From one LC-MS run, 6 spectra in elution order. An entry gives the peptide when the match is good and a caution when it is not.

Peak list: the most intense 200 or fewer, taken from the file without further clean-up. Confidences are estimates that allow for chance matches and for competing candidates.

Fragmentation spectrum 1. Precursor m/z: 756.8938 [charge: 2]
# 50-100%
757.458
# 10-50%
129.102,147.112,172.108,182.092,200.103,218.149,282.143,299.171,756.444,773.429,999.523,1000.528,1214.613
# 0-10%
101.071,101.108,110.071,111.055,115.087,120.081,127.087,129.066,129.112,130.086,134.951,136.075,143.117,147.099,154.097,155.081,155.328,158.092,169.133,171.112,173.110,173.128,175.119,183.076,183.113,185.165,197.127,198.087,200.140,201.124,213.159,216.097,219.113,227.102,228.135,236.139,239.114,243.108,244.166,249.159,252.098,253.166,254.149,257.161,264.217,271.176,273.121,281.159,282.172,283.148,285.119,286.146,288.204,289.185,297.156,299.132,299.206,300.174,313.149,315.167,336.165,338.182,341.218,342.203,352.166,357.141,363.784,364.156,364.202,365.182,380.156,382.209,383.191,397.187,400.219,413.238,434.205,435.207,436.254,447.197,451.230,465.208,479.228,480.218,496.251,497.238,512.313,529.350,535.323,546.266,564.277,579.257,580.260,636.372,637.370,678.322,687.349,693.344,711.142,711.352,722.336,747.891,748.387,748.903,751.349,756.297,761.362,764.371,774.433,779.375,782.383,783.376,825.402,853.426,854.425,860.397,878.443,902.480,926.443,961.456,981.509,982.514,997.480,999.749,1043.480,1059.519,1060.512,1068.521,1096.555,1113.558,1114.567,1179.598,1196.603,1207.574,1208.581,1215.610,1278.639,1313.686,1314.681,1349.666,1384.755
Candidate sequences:
* QAVTNPEHTVFAAK - 75%
Marked peaks: a1 = 101.07 | immonium K = 101.11 | immonium H = 110.07 | immonium F = 120.08 | y1-H2O = 129.10 | y1-NH3 = 130.09 | int. AV-CO = 143.12 | y1 = 147.11 | int. AV = 171.11 | a2 = 172.11 | a2 isotope = 173.11 | b2-H2O = 182.09 | b2-NH3 = 183.08 | int. TN-H2O = 198.09 | b2 = 200.10 | y2-H2O = 200.14 | y2-NH3 = 201.12 | int. TN = 216.10 | y2 = 218.15 | int. FA = 219.11 | int. PE = 227.10 | int. HT = 239.11 | a3 = 271.18 | b3-H2O = 281.16 | b3-NH3 = 282.14 | b3-NH3 isotope = 283.15 | y3 = 289.19 | int. VTN-H2O = 297.16 | b3 = 299.17 | b3 isotope = 300.17 | int. TNP = 313.15 | int. VTN = 315.17 | int. HTV = 338.18 | b4-H2O = 382.21 | b4-NH3 = 383.19 | b4 = 400.22 | y4 = 436.25 | int. PEHT = 465.21 | b5-H2O = 496.25 | b5-NH3 = 497.24 | y5 = 535.32 | int. PEHTV = 564.28 | y6 = 636.37 | y6 isotope = 637.37 | prec-H2O++ = 747.89 | prec-H2O++ isotope = 748.39 | y7 = 773.43 | y7 isotope = 774.43 | y9-H2O = 981.51 | y9-H2O isotope = 982.51 | y9 = 999.52 | y9 isotope = 1000.53 | b10-H2O = 1059.52 | b10-NH3 = 1060.51 | y10 = 1113.56 | y10 isotope = 1114.57 | y11-H2O = 1196.60 | b11-NH3 = 1207.57 | b11-NH3 isotope = 1208.58 | y11 = 1214.61 | y11 isotope = 1215.61 | y12 = 1313.69 | y12 isotope = 1314.68

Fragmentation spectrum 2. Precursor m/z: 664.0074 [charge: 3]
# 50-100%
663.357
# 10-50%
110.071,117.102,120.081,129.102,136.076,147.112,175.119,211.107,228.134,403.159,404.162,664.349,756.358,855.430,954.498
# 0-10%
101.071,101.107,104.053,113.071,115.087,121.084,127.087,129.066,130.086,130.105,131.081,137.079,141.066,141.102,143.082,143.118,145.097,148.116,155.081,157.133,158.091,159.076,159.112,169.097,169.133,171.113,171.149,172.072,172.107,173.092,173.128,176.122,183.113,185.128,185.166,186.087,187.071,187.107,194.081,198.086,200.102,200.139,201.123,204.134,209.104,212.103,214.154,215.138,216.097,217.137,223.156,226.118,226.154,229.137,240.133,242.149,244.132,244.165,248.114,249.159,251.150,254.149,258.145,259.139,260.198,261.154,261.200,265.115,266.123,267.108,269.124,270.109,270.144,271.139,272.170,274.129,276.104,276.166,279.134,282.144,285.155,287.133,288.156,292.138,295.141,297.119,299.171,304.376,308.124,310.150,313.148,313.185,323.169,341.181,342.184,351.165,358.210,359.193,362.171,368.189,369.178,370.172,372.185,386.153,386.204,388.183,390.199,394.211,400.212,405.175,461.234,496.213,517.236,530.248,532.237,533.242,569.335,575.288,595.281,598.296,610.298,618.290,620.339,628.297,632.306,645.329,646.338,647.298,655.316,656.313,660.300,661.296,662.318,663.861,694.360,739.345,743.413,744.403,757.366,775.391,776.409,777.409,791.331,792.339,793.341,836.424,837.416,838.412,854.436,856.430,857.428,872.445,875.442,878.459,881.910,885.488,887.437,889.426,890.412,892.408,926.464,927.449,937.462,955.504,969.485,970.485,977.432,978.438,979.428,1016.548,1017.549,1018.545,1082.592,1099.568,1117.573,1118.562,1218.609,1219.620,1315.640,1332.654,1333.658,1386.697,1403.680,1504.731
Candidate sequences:
* VQASVTANTYVVTGHAENK as its M+1 isotope - 99%
PTMs: none; Molecular formula: C85H137N25O30; Protein match: Nascent polypeptide-associated complex subunit beta (PCOR1329_LOCUS74879, A0ABN9XA52)
Marked peaks: immonium Q = 101.07 | immonium K = 101.11 | immonium H = 110.07 | y1-H2O = 129.10 | y1-NH3 = 130.09 | y1-H2O isotope = 130.11 | y2++ = 131.08 | immonium Y = 136.08 | immonium Y isotope = 137.08 | int. AS-H2O = 141.07 | int. TA-CO = 145.10 | y1 = 147.11 | y1 isotope = 148.12 | int. TA-H2O = 155.08 | int. AN-CO = 158.09 | int. AS = 159.08 | int. SV-CO = 159.11 | int. SV-H2O = 169.10 | int. QA-CO = 172.11 | int. TA = 173.09 | int. VT-CO = 173.13 | int. VT-H2O = 183.11 | int. AN = 186.09 | int. SV = 187.11 | int. NT-H2O = 198.09 | int. QA = 200.10 | a2 = 200.14 | int. VT = 201.12 | int. HA = 209.10 | b2-NH3 = 211.11 | int. NT = 216.10 | b2 = 228.13 | b2 isotope = 229.14 | int. ASV-H2O = 240.13 | y2-NH3 = 244.13 | int. ASV = 258.15 | y2 = 261.15 | int. GHA = 266.12 | int. QAS-H2O = 269.12 | int. SVT-H2O = 270.14 | b3-NH3 = 282.14 | int. QAS = 287.13 | int. SVT = 288.16 | b3 = 299.17 | a4 = 358.21 | int. ASVT = 359.19 | b4-H2O = 368.19 | b4-NH3 = 369.18 | y7-NH3++ = 370.17 | y3-H2O = 372.19 | b4 = 386.20 | int. TANT = 388.18 | y3 = 390.20 | y4 = 461.23 | y5 = 598.30 | y6 = 655.32 | y7-NH3 = 739.35 | y7 = 756.36 | y7 isotope = 757.37 | y8-H2O = 837.42 | y8-NH3 = 838.41 | b9-H2O = 854.44 | y8 = 855.43 | y8 isotope = 856.43 | y8 2nd isotope = 857.43 | b9 = 872.45 | y9-NH3 = 937.46 | y9 = 954.50 | y9 isotope = 955.50 | y10 = 1117.57 | y11 = 1218.61 | y11 isotope = 1219.62 | y12-NH3 = 1315.64 | y12 = 1332.65 | y12 isotope = 1333.66 | y13 = 1403.68 | y14 = 1504.73

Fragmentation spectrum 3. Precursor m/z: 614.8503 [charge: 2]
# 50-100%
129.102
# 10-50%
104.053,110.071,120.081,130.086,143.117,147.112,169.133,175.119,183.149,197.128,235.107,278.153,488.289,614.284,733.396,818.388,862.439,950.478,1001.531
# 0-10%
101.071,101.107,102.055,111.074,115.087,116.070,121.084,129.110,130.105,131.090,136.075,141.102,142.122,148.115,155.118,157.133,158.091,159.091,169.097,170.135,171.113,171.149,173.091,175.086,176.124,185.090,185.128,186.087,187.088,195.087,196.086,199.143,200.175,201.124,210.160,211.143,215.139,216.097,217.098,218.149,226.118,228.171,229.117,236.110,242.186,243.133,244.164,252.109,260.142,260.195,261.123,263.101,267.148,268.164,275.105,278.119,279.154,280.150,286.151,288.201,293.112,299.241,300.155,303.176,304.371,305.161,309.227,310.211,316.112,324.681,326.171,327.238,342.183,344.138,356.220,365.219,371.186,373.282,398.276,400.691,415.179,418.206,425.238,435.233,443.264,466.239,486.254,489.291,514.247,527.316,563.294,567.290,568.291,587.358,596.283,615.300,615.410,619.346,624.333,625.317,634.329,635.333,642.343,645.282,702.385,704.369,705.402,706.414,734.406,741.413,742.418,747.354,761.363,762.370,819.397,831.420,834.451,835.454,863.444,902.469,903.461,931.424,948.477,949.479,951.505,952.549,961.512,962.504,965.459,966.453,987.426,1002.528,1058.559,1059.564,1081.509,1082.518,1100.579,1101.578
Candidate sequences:
* KVVAEDVPLMK - 75%
Marked peaks: a1 = 101.11 | immonium E = 102.06 | immonium M = 104.05 | y1-H2O = 129.10 | y1-NH3 = 130.09 | y1-H2O isotope = 130.11 | y1-NH3 isotope = 131.09 | y1 = 147.11 | y1 isotope = 148.12 | a2 = 200.18 | b2-H2O = 210.16 | b2-NH3 = 211.14 | b2 = 228.17 | y2-H2O = 260.14 | y2-NH3 = 261.12 | y2 = 278.15 | y2 isotope = 279.15 | a3 = 299.24 | int. VAE = 300.16 | b3-H2O = 309.23 | b3-NH3 = 310.21 | int. AED = 316.11 | b3 = 327.24 | int. PLM = 342.18 | b4 = 398.28 | int. VAED = 415.18 | int. DVPL = 425.24 | y4 = 488.29 | y4 isotope = 489.29 | b5 = 527.32 | y5 = 587.36 | b6-H2O = 624.33 | b6-NH3 = 625.32 | b6 = 642.34 | y6 = 702.39 | b7 = 741.41 | b7 isotope = 742.42 | y7 = 831.42 | y8 = 902.47 | y9 = 1001.53 | y9 isotope = 1002.53

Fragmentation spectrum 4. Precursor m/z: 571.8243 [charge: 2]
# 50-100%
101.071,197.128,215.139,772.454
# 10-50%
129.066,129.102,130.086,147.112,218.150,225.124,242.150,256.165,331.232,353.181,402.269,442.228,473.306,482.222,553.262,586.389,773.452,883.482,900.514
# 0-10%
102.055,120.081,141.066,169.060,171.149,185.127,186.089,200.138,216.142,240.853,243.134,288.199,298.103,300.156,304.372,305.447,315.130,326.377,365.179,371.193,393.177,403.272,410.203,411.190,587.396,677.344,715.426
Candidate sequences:
* ELQGELAALAK - 99%
PTMs: none; Molecular formula: C50H87N13O17; Specificity: one end was not made by the enzyme
Marked peaks: immonium Q = 101.07 | a1 = 102.06 | y1-H2O = 129.10 | y1-NH3 = 130.09 | y1 = 147.11 | int. LA = 185.13 | int. QG = 186.09 | y2-H2O = 200.14 | a2 = 215.14 | a2 isotope = 216.14 | y2 = 218.15 | b2-H2O = 225.12 | int. LQ = 242.15 | b2 = 243.13 | int. LAA = 256.17 | int. GEL = 300.16 | int. QGE = 315.13 | y3 = 331.23 | b3-H2O = 353.18 | b3 = 371.19 | y4 = 402.27 | y4 isotope = 403.27 | b4-H2O = 410.20 | b4-NH3 = 411.19 | y5 = 473.31 | y6 = 586.39 | y6 isotope = 587.40 | y7 = 715.43 | y8 = 772.45 | y8 isotope = 773.45 | y9-NH3 = 883.48 | y9 = 900.51

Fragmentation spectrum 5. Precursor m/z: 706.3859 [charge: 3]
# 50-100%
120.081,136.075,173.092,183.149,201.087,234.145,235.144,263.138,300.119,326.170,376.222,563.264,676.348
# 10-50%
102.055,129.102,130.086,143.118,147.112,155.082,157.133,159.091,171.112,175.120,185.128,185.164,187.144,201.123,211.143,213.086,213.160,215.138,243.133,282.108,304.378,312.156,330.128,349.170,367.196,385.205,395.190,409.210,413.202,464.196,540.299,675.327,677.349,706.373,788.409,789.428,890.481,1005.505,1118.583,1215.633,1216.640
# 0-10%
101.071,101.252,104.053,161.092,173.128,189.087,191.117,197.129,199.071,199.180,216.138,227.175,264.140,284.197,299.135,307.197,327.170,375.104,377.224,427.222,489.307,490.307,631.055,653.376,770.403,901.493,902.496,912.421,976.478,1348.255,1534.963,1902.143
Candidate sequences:
* YVILPDSIPLDTLLVDDSK as its M+1 isotope - 99%
PTMs: none; Molecular formula: C97H158N20O32; Protein match: Sm domain-containing protein (PCOR1329_LOCUS48807, A0ABN9UIC6)
Marked peaks: y1-H2O = 129.10 | y1-NH3 = 130.09 | immonium Y = 136.08 | y1 = 147.11 | int. SI-CO = 173.13 | int. LP-CO = 183.15 | int. VI-CO = 185.16 | int. TL-CO = 187.14 | int. TL-H2O = 197.13 | int. IL-CO = 199.18 | int. SI = 201.12 | int. LP = 211.14 | int. PD = 213.09 | int. VI = 213.16 | int. TL = 215.14 | y2-H2O = 216.14 | int. IL = 227.18 | y2 = 234.15 | a2 = 235.14 | b2 = 263.14 | b2 isotope = 264.14 | int. PDS-H2O = 282.11 | int. PDS = 300.12 | int. LPD = 326.17 | int. VDD = 330.13 | y3 = 349.17 | b3 = 376.22 | b3 isotope = 377.22 | int. LPDS = 413.20 | y4 = 464.20 | b4 = 489.31 | int. PLDTL = 540.30 | y5 = 563.26 | y6 = 676.35 | y6 isotope = 677.35 | b7-H2O = 770.40 | b7 = 788.41 | y7 = 789.43 | y8 = 890.48 | b8 = 901.49 | b8 isotope = 902.50 | y9 = 1005.51 | y10 = 1118.58 | y11 = 1215.63 | y11 isotope = 1216.64

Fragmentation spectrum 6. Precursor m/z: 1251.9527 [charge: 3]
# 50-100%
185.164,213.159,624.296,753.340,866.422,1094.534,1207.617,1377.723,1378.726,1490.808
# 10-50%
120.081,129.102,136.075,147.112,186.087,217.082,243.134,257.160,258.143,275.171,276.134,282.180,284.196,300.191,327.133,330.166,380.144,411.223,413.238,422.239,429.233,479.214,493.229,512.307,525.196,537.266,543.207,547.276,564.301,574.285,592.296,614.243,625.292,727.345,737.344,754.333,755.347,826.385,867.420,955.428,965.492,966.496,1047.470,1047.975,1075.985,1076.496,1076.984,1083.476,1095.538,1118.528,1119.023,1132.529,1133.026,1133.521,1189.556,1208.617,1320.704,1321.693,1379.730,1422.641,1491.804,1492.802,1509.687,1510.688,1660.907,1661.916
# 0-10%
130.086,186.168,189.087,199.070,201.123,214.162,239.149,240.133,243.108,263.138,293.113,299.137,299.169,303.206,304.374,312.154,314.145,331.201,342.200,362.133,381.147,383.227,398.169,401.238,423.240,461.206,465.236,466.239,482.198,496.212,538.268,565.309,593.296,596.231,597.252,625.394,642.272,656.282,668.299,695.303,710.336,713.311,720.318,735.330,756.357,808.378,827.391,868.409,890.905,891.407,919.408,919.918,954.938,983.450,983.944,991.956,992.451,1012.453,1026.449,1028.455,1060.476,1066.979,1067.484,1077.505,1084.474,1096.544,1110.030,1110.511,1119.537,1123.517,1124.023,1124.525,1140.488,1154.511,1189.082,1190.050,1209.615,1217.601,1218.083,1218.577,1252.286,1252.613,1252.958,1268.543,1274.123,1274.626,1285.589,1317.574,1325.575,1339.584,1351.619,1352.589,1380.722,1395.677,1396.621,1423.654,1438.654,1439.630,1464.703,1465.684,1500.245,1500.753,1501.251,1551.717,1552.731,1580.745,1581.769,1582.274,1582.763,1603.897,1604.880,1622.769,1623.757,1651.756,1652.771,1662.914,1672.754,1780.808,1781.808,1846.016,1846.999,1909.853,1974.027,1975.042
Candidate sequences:
* VLSEYYASDKEHSAAEGAGQGIIGLLEVIESDFQK - 75%
Marked peaks: immonium F = 120.08 | y1-H2O = 129.10 | y1-NH3 = 130.09 | immonium Y = 136.08 | y1 = 147.11 | a2 = 185.16 | int. GQ = 186.09 | a2 isotope = 186.17 | int. SE-CO = 189.09 | int. SE-H2O = 199.07 | int. LS = 201.12 | b2 = 213.16 | b2 isotope = 214.16 | int. SE = 217.08 | int. GQG = 243.11 | int. LE = 243.13 | y2-H2O = 257.16 | y2-NH3 = 258.14 | y2 = 275.17 | int. FQ = 276.13 | b3-H2O = 282.18 | int. GII = 284.20 | int. EY = 293.11 | int. YY-CO = 299.14 | int. QGI = 299.17 | b3 = 300.19 | int. LSE-H2O = 312.15 | int. GAGQ = 314.15 | int. YY = 327.13 | int. LSE = 330.17 | int. LEV = 342.20 | int. SEY-H2O = 362.13 | int. SEY = 380.14 | int. SEY isotope = 381.15 | int. YYA = 398.17 | a4 = 401.24 | b4-H2O = 411.22 | int. GLLE = 413.24 | y3 = 422.24 | y3 isotope = 423.24 | b4 = 429.23 | int. LSEY = 493.23 | y4 = 537.27 | y4 isotope = 538.27 | int. SEYY = 543.21 | a5 = 564.30 | a5 isotope = 565.31 | b5-H2O = 574.29 | b5 = 592.30 | b5 isotope = 593.30 | y5 = 624.30 | y6-H2O = 735.33 | b6-H2O = 737.34 | y6 = 753.34 | b7-H2O = 808.38 | y7 = 866.42 | y7 isotope = 867.42 | b16++ = 890.91 | b16++ isotope = 891.41 | b17++ = 919.41 | b18++ = 954.94 | y8 = 965.49 | y8 isotope = 966.50 | b19++ = 983.45 | b19++ isotope = 983.94 | b9 = 1028.46 | b20++ = 1047.47 | b20++ isotope = 1047.98 | b21-H2O++ = 1066.98 | b21-H2O++ isotope = 1067.48 | b21++ = 1075.99 | b21++ isotope = 1076.50 | y9 = 1094.53 | y9 isotope = 1095.54 | y9 2nd isotope = 1096.54 | b22-H2O++ = 1123.52 | b22-H2O++ isotope = 1124.02 | b22-H2O++ 2nd isotope = 1124.53 | b22++ = 1132.53 | b22++ isotope = 1133.03 | b22++ 2nd isotope = 1133.52 | y10 = 1207.62 | y10 isotope = 1208.62 | y10 2nd isotope = 1209.62 | b25++ = 1274.12 | b25++ isotope = 1274.63 | b11 = 1285.59 | y11 = 1320.70 | y12 = 1377.72 | y12 isotope = 1378.73 | y12 2nd isotope = 1379.73 | y12 3rd isotope = 1380.72 | b12 = 1422.64 | b12 isotope = 1423.65 | y13 = 1490.81 | y13 isotope = 1491.80 | y13 2nd isotope = 1492.80 | y29++ = 1500.25 | y29++ isotope = 1500.75 | y29++ 2nd isotope = 1501.25 | b13 = 1509.69 | b13 isotope = 1510.69 | y30++ = 1581.77 | y30++ isotope = 1582.27 | y30++ 2nd isotope = 1582.76 | y14 = 1603.90 | a15 = 1623.76 | b15 = 1651.76 | b15 isotope = 1652.77 | y15 = 1660.91 | y15 isotope = 1661.92 | y15 2nd isotope = 1662.91 | b16 = 1780.81 | b16 isotope = 1781.81 | y19 = 1974.03 | y19 isotope = 1975.04

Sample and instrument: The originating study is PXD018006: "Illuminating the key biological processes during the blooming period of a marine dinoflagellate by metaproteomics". Derived from Prorocentrum donghaiense. Conditions of this sample: material: cells (field phytoplankton); setting: coastal sea, dinoflagellate bloom area; extract: tryptic peptides, high-pH reversed-phase fraction. The digest was prepared with trypsin. The spectra come from Q Exactive HF, and fragmentation was by HCD.